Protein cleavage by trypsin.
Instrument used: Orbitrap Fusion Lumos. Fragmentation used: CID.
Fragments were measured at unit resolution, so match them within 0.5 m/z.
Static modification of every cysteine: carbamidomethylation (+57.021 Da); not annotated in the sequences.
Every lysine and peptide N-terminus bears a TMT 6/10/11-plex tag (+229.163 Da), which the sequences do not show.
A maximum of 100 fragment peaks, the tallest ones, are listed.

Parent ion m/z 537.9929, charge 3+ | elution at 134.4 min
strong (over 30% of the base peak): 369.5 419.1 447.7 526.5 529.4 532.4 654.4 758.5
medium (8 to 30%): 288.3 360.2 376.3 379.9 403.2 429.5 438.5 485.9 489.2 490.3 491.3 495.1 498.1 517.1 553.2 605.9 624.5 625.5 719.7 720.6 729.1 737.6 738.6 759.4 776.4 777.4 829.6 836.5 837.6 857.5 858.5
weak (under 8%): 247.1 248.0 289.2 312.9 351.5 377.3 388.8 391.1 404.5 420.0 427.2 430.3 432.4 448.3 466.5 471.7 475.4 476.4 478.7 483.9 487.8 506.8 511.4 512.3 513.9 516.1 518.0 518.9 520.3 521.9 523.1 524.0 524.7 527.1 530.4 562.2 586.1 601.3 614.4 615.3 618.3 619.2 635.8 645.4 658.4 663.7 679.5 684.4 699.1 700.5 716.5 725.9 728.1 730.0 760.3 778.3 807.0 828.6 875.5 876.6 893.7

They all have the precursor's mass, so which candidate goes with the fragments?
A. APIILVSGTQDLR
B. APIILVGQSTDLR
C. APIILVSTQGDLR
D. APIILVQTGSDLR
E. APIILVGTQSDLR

APIILVGTQSDLR, labeled E. A count of matched b and y ions gives 11 for A, 14 for B, 11 for C, 12 for D and 16 for E.

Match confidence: secure, 99%
Ions assigned:
288.3,y2
360.2,y6++
369.5,b5++
379.9,y7-H2O++
403.2,y3
419.1,b6++
438.5,y8++ or b7-H2O++
447.7,b7++
485.9,y9-H2O++
490.3,y4
495.1,y9++
498.1,b8++
511.4,b3
532.4,prec-H2O+++
618.3,y5
624.5,b4
625.5,b4 isotope
719.7,b12++
737.6,b5
776.4,y7
836.5,b6
857.5,y8-H2O
875.5,y8
893.7,b7